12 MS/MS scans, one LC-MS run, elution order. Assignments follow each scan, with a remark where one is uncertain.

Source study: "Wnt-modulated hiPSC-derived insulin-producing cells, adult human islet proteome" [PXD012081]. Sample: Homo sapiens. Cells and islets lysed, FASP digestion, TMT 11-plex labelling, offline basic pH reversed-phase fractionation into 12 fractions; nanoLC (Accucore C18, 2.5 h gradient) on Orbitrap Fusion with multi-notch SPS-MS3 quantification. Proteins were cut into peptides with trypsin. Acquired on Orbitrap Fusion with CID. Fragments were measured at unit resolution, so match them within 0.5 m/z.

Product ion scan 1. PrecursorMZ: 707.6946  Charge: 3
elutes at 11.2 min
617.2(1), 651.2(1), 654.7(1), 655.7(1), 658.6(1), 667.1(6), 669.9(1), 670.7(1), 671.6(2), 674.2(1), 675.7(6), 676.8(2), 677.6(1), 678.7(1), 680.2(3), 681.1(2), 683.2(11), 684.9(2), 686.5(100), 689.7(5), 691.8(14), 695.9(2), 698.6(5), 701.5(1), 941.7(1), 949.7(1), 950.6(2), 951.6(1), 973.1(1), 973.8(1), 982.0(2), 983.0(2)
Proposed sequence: (+229.16)-TEEEK(+229.16)M(+15.99)EHSVAAER at M+1 [40%]
What each peak is: no assignments

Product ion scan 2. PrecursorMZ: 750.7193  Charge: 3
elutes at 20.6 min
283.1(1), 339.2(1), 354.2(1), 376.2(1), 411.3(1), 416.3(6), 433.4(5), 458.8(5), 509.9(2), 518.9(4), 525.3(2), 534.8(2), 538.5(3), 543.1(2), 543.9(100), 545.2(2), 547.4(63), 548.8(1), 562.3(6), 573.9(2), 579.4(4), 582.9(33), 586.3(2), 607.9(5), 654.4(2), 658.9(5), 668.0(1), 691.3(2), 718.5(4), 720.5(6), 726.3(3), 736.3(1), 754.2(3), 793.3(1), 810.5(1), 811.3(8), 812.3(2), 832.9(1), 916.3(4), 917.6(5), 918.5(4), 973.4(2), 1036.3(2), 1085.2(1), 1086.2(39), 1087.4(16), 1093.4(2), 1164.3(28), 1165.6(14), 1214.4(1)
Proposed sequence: (+229.16)-GEP(+15.99)GPAGPQGAP(+15.99)GPAGEEGK(+229.16) [70%]
What each peak is: 433.4 y2; 562.3 y3; 916.3 y7; 458.8 y7^2+; 1086.2 y9; 543.9 y9^2+; 579.4 y10^2+; 607.9 y11^2+; 720.5 y13^2+; 586.3 b4; 754.2 b6; 811.3 b7; 1036.3 b9; 1093.4 b10; 547.4 b10^2+; 1164.3 b11; 582.9 b11^2+; 545.2 y3-NH3; 658.9 b13-H2O^2+; 726.3 a6; 812.3 b7 13C; 1087.4 y9 13C

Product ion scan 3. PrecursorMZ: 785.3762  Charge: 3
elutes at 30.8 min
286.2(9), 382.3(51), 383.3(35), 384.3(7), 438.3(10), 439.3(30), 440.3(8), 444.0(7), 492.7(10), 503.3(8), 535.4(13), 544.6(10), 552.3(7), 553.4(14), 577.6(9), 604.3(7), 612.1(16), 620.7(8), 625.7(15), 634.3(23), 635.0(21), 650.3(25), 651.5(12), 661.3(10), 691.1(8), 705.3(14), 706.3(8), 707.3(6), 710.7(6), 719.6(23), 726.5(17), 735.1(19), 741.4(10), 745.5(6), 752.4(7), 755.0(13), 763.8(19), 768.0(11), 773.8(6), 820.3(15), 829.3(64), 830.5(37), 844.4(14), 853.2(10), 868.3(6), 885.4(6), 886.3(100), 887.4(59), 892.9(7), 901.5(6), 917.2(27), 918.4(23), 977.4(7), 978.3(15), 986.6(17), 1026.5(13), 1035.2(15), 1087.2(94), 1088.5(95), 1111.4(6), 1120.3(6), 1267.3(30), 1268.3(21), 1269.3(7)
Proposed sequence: (+229.16)-NGGSC(+57.02)DPIGNT(-18.01)FIC(+57.02)NC(+57.02)K(+229.16) [80%]
What each peak is: 650.3 y3; 1267.3 y8; 634.3 y8^2+; 719.6 y10^2+; 768.0 y11^2+; 977.4 y15^2+; 705.3 b5; 820.3 b6; 917.2 b7; 1087.2 b9; 853.2 b14^2+; 763.8 b13-H2O^2+; 706.3 b5 13C; 1268.3 y8 13C

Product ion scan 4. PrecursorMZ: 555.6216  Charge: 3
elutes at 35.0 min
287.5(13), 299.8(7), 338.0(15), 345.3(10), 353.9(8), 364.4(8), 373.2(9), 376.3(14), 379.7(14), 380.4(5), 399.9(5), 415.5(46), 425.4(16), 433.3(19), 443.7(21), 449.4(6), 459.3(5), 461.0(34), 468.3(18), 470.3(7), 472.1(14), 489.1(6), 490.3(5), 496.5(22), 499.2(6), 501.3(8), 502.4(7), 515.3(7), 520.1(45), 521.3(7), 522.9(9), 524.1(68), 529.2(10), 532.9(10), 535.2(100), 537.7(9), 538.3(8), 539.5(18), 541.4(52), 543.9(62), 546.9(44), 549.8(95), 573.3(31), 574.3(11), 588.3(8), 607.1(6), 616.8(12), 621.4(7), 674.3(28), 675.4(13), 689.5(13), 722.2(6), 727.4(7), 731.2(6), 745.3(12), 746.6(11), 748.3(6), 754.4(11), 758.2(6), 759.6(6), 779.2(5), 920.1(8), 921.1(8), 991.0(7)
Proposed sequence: (+229.16)-DIC(+57.02)AC(+57.02)AATGT(-18.01)GK(+229.16) [80%]; alternatively (+229.16)-DIC(+57.02)AC(+57.02)AAT(-18.01)GTGK(+229.16) [5%]
Organism: Homo sapiens
What each peak is under the best match: 376.3 y1; 433.3 y2; 573.3 y4; 674.3 y5; 745.3 y6; 373.2 y6^2+; 489.1 y8^2+; 524.1 y9^2+; 345.3 b1; 689.5 b4; 461.0 b6^2+; 496.5 b7^2+; 546.9 b8^2+; 616.8 b10^2+; 499.2 y3-NH3; 537.7 b8-H2O^2+; 549.8 p-H2O^3+; 574.3 y4 13C; 675.4 y5 13C

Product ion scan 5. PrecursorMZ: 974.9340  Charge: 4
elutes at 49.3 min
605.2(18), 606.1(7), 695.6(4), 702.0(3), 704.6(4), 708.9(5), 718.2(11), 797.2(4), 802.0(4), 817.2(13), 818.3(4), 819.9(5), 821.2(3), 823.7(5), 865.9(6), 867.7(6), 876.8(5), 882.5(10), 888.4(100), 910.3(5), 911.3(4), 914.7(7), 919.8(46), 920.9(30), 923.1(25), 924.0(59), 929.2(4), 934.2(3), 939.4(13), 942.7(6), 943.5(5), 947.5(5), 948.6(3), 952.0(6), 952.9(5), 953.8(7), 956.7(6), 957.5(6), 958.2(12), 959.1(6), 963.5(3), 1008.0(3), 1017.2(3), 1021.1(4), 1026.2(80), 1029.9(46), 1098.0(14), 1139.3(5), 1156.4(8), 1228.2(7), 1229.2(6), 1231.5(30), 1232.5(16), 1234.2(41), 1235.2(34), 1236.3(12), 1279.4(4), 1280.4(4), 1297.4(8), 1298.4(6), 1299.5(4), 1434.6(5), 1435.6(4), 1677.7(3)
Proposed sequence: (+229.16)-TTTTYLDNGTHPAQDPDFRGEDPEC(+57.02)QDAETER at M+1 [70%]; alternatively (+229.16)-TTTTYLDN(+0.98)GTHPAQDPDFRGEDPEC(+57.02)QDAETER [15%]
Organism: Homo sapiens
What each peak is under the best match: 605.2 y5; 1234.2 y10; 1026.2 y17^2+; 1231.5 y21^2+; 797.2 b5; 910.3 b6; 1139.3 b8; 1297.4 b10; 1434.6 b11; 718.2 b11^2+; 865.9 b14^2+; 923.1 b15^2+; 1029.9 b17^2+; 888.4 b22^3+; 1098.0 b27^3+; 1279.4 b10-H2O; 1280.4 b10-NH3; 919.8 y24^3+ or y15^2+; 606.1 y5 13C; 911.3 b6 13C; 1235.2 y10 13C; 1298.4 b10 13C; 1435.6 b11 13C

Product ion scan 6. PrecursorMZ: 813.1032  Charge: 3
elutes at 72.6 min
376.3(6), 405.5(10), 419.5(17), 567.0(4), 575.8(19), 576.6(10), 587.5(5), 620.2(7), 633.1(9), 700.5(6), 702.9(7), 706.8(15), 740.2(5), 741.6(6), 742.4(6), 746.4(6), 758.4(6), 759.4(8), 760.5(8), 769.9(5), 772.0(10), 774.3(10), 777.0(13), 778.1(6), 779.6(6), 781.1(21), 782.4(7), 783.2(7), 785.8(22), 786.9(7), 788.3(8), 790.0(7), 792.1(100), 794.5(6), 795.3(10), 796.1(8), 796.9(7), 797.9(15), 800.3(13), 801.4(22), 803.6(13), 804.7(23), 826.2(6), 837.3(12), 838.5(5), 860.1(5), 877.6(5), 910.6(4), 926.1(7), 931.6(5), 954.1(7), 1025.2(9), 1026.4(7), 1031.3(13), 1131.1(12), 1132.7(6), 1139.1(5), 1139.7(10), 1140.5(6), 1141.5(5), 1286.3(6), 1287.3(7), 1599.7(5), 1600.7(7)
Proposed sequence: (+229.16)-K(+229.16)LHPTDNFAQSSC(+57.02)FGLR at M+1 [99%]
Modifications: a TMT 6/10/11-plex tag on the N-terminus, a TMT 6/10/11-plex tag on K1 and carbamidomethylation on C13
Cleavages seen: 7 of 16
Organism: Homo sapiens
What each peak is: 826.2 y7; 1599.7 y14; 800.3 y14^2+; 587.5 b1; 700.5 b2; 837.3 b3; 419.5 b3^2+; 575.8 b6^2+; 633.1 b7^2+; 706.8 b8^2+; 1132.7 b6-H2O; 838.5 b3 13C

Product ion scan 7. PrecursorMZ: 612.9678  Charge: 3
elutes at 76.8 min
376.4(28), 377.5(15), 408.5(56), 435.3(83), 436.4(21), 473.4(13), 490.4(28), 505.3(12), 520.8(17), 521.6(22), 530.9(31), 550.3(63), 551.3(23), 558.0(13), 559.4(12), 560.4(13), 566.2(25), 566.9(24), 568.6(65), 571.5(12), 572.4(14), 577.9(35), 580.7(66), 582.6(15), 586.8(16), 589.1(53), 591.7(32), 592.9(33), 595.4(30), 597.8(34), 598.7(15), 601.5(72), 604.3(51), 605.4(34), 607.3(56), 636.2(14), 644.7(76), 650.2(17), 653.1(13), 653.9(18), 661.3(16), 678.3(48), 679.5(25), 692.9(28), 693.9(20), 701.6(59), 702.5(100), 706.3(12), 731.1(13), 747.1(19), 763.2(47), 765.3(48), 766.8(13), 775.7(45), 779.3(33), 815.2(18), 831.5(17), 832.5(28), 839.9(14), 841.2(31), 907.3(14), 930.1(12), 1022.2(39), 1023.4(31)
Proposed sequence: (+229.16)-FIC(+57.02)EQDHQN(+0.98)FLR [98%]
Modifications: a TMT 6/10/11-plex tag on the N-terminus, carbamidomethylation on C3 and deamidation on N9
Cleavages seen: 10 of 11
Organism: Homo sapiens
What each peak is: 435.3 y3; 550.3 y4; 678.3 y5; 815.2 y6; 408.5 y6^2+; 731.1 y11^2+; 490.4 b2; 650.2 b3; 779.3 b4; 907.3 b5; 580.7 b7^2+; 644.7 b8^2+; 701.6 b9^2+; 775.7 b10^2+; 661.3 y5-NH3; 692.9 b9-H2O^2+; 607.3 p-H2O^3+; 436.4 y3 13C; 551.3 y4 13C; 679.5 y5 13C

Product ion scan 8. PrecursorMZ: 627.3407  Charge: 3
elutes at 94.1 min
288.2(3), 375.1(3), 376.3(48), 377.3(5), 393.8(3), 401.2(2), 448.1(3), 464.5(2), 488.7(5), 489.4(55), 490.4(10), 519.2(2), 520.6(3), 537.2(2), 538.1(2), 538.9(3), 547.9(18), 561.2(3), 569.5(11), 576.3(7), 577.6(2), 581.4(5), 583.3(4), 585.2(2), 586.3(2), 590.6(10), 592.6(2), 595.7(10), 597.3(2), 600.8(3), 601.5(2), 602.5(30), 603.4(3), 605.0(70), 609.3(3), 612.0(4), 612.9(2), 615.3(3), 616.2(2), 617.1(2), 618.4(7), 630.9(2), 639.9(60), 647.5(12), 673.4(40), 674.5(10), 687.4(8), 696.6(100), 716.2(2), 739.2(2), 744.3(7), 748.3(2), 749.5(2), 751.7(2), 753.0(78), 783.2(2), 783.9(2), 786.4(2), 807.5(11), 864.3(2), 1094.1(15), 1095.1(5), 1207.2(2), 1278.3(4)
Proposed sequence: (+229.16)-SC(+57.02)VAC(+57.02)GN(+0.98)DIALIK(+229.16) [98%]
Modifications: a TMT 6/10/11-plex tag on the N-terminus, carbamidomethylation on C2, carbamidomethylation on C5, deamidation on N7 and a TMT 6/10/11-plex tag on K13
Cleavages seen: 8 of 12
What each peak is: 376.3 y1; 489.4 y2; 602.5 y3; 673.4 y4; 576.3 b3; 647.5 b4; 807.5 b5; 547.9 b8^2+; 639.9 b10^2+; 696.6 b11^2+; 753.0 b12^2+; 538.9 b8-H2O^2+; 687.4 b11-H2O^2+; 595.7 b9-H2O^2+ or b9-NH3^2+; 377.3 y1 13C; 603.4 y3 13C; 674.5 y4 13C

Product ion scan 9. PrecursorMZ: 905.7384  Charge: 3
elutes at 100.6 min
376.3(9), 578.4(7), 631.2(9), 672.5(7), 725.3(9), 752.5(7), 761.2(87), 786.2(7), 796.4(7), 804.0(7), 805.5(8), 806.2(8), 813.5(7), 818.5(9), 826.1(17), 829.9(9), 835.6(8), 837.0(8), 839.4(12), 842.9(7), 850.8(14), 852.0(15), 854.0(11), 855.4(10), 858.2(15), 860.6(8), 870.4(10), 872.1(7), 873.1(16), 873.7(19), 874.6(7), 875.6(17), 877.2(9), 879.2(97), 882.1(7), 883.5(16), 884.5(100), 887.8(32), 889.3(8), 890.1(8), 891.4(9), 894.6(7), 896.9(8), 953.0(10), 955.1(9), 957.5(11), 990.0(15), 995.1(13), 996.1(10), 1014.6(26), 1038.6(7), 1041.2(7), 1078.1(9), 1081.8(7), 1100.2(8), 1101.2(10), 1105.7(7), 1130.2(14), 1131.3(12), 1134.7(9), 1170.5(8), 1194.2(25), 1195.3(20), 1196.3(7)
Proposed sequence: (+229.16)-M(+15.99)IMDTAGNDPYC(+57.02)FVEFHEHR at M+1 [50%]; alternatively (+229.16)-MIM(+15.99)DTAGNDPYC(+57.02)FVEFHEHR at M+1 [45%]
Organism: Homo sapiens
What each peak is under the best match: 578.4 y4; 725.3 y5; 761.2 y11^2+; 818.5 y12^2+; 875.6 y13^2+; 990.0 y16^2+; 1038.6 y17-H2O^2+

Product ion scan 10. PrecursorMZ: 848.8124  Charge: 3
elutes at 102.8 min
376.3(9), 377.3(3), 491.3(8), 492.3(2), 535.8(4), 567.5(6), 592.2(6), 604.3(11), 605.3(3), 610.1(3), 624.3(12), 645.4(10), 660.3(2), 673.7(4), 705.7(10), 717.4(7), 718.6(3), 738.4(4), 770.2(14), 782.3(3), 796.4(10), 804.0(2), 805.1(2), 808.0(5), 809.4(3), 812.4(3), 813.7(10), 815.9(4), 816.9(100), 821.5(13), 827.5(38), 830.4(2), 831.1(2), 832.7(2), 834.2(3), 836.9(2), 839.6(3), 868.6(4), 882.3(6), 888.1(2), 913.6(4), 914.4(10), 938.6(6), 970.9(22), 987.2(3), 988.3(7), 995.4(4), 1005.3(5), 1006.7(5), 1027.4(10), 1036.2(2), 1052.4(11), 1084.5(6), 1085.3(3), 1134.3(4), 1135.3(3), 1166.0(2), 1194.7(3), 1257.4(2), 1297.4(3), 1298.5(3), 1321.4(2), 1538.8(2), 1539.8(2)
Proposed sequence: (+229.16)-K(+229.16)VTAM(+15.99)QLYEC(+57.02)QLIDK(+229.16) at M+1 [65%]; alternatively (+229.16)-K(+229.16)VTAM(+15.99)QLYEC(+57.02)Q(+0.98)LIDK(+229.16) [35%]
Organism: Homo sapiens
What each peak is under the best match: 376.3 y1; 491.3 y2; 604.3 y3; 717.4 y4; 624.3 b7^2+; 914.4 b11^2+; 970.9 b12^2+; 1027.4 b13^2+; 1084.5 b14^2+; 827.5 y5-H2O; 705.7 b8^2+ or y9^2+; 770.2 b9^2+ or y10^2+; 377.3 y1 13C; 492.3 y2 13C; 605.3 y3 13C

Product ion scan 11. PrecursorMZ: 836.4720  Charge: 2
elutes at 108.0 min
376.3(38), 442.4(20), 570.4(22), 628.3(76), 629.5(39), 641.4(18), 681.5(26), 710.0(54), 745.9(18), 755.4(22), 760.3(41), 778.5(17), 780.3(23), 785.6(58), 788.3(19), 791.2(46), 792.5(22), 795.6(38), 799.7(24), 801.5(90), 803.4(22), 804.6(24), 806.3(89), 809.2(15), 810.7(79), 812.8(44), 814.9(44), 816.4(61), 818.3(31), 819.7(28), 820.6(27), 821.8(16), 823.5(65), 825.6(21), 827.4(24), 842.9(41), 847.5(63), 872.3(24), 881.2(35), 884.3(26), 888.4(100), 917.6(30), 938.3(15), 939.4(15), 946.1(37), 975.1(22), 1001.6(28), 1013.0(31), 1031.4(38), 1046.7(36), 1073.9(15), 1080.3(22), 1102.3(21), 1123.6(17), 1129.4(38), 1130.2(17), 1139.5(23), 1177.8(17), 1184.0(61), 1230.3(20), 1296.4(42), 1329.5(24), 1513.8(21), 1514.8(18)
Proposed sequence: (+229.16)-LVQAFQ(+0.98)YTDK(+229.16) [90%]
Modifications: a TMT 6/10/11-plex tag on the N-terminus, deamidation on Q6 and a TMT 6/10/11-plex tag on K10
Cleavages seen: 7 of 9
Organism: Homo sapiens
What each peak is: 376.3 y1; 755.4 y4; 884.3 y5; 1031.4 y6; 1102.3 y7; 1230.3 y8; 1329.5 y9; 442.4 b2; 570.4 b3; 641.4 b4; 788.3 b5; 917.6 b6; 1296.4 b9; 827.4 p-H2O^2+

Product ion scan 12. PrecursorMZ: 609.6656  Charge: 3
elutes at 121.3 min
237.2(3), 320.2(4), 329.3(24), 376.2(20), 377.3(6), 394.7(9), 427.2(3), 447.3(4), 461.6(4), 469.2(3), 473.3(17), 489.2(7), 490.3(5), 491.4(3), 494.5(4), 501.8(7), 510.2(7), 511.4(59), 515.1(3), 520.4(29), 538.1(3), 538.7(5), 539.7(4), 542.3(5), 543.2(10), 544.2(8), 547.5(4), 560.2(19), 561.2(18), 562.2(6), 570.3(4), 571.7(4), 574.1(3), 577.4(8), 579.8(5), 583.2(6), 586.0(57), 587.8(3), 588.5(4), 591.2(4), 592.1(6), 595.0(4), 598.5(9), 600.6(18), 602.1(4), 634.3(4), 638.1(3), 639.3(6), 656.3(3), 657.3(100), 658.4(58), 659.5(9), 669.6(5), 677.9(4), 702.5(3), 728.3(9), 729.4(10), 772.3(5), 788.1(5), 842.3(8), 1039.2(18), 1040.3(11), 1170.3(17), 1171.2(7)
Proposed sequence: (+229.16)-IM(+15.99)N(+0.98)TFSVMPSPK(+229.16) [95%]
Modifications: a TMT 6/10/11-plex tag on the N-terminus, oxidation on M2, deamidation on N3 and a TMT 6/10/11-plex tag on K12
Cleavages seen: 5 of 11
What each peak is: 376.2 y1; 473.3 y2; 560.2 y3; 657.3 y4; 329.3 y4^2+; 394.7 y5^2+; 1039.2 b7; 520.4 b7^2+; 1170.3 b8; 586.0 b8^2+; 634.3 b9^2+; 677.9 b10^2+; 542.3 y3-H2O; 543.2 y3-NH3; 639.3 y4-H2O; 511.4 b7-H2O^2+; 377.3 y1 13C; 1040.3 b7 13C; 1171.2 b8 13C